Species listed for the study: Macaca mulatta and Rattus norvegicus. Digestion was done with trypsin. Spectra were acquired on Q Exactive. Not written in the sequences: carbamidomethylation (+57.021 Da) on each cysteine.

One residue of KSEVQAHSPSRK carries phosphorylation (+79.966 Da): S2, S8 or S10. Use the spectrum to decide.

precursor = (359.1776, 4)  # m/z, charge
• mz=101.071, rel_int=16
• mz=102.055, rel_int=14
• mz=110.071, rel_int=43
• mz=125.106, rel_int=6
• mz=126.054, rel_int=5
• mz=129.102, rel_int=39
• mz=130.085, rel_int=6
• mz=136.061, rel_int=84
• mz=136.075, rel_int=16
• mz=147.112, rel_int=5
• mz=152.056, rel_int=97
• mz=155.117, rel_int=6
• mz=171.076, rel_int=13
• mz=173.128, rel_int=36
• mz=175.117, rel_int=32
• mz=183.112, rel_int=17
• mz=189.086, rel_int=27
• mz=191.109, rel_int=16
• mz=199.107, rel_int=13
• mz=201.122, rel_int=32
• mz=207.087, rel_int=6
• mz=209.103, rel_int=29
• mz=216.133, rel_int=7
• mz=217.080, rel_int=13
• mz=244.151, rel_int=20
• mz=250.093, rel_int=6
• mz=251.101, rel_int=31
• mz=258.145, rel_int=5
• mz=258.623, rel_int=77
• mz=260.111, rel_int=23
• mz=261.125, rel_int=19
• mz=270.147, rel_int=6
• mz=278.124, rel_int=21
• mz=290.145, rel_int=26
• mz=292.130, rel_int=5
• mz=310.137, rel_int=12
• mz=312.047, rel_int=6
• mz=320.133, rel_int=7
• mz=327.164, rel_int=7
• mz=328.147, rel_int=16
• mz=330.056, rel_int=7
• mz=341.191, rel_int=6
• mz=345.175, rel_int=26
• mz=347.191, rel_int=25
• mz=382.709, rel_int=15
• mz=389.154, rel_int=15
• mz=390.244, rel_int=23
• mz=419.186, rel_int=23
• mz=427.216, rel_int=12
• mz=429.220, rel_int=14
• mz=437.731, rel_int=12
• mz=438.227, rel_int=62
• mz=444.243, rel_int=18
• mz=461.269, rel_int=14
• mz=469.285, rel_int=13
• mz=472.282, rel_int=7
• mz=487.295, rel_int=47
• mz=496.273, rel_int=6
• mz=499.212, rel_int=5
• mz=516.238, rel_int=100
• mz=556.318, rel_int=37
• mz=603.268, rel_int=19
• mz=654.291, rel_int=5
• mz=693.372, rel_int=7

The modified site is S8, giving KSEVQAHS[Phospho]PSRK. When tested against y4 2+ at 244.151, y3 at 390.244 and y4 at 487.295, the placement at S8 holds and the placement at S10 does not. Modification at S8 explains b2 at 216.133, b3 at 345.175 and b4 at 444.243; modification at S2 does not.

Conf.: 99%
Marked peaks: {"y1 +K": 147.112, "y3 +SR": 390.244, "y4 +P": 487.295, "y4 2+": 244.151, "y5 +S[Phospho]": 654.291, "b2 +KS": 216.133, "b3 +E": 345.175, "b4 +V": 444.243, "y1-H2O": 129.102, "y1-NH3": 130.085, "y4-H2O": 469.285, "y5-H3PO4": 556.318, "y6-H3PO4": 693.372, "y6-H3PO4 2+": 347.191, "y7-H3PO4 2+": 382.709, "y9-H3PO4 2+": 496.273, "b2-NH3": 199.107, "b3-H2O": 327.164, "b3-NH3": 328.147, "b4-NH3": 427.216, "PSR internal": 341.191, "immonium Q": 101.071, "immonium E": 102.055, "immonium H": 110.071}